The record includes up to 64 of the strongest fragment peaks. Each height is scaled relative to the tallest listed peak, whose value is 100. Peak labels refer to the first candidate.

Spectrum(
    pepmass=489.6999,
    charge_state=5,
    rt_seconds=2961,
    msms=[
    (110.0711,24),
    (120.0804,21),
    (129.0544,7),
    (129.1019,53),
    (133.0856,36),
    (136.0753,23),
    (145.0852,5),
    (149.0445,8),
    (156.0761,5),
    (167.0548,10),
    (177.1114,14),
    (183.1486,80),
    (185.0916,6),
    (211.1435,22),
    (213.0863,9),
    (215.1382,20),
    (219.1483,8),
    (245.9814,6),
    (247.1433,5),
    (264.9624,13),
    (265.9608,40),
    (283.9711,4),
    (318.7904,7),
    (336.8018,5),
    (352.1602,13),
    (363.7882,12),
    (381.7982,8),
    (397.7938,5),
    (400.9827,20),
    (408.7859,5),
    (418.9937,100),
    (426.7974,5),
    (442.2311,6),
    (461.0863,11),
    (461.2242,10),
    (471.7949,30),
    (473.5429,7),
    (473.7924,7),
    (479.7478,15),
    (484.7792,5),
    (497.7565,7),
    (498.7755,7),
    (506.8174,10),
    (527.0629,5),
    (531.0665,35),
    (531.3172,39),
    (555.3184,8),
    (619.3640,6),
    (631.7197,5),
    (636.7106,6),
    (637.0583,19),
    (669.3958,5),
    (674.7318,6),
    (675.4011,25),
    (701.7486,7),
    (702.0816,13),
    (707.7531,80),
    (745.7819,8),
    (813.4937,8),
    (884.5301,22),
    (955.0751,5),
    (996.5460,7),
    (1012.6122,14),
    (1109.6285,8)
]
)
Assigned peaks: {"y2 +PV": 215.1382, "y7": 813.4937, "y8 +A": 884.5301, "y9 +K": 1012.6122, "y9++": 506.8174, "y17++": 955.0751, "y17+++": 637.0583, "y18+++ +D": 675.4011, "y19+++ +P": 707.7531, "b2 +IP": 211.1435, "a2": 183.1486}
Peptide: IPLPDEKSRVAILKANLRKSPV (prob. 90%)
Theoretical neutral mass: 2443.4639 Da; Error: -0.3 ppm; Bond coverage: 8 of 21; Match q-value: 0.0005; Organism: Homo sapiens; Precursor neutral mass: 2443.463 Da

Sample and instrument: Taxon: Homo sapiens. Sample details: material: tumor tissue; clinical group: clear cell renal cell carcinoma; extract: HLA class II peptides (Tü39 and L243 immunoprecipitation). These are peptides measured without any protease digest. The fragmentation method was HCD, and the measurements were made on LTQ Orbitrap.